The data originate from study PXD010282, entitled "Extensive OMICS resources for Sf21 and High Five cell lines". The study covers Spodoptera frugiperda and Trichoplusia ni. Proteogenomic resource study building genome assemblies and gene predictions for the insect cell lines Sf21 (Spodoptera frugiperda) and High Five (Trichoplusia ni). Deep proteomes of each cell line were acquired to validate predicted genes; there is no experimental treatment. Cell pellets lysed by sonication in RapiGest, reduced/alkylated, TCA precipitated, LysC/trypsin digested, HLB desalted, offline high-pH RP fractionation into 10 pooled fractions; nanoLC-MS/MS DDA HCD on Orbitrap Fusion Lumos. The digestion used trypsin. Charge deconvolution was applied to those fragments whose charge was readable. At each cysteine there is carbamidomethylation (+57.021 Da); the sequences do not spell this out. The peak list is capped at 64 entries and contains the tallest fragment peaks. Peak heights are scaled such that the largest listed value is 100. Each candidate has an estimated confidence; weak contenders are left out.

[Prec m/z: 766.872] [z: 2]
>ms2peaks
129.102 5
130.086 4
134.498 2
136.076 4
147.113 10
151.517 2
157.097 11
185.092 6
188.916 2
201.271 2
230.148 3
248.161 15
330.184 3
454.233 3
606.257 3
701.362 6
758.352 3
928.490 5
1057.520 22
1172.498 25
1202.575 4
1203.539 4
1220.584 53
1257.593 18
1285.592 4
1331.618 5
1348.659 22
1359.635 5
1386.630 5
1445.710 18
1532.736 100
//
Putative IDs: no confident match
Observed mass: 1531.729 Da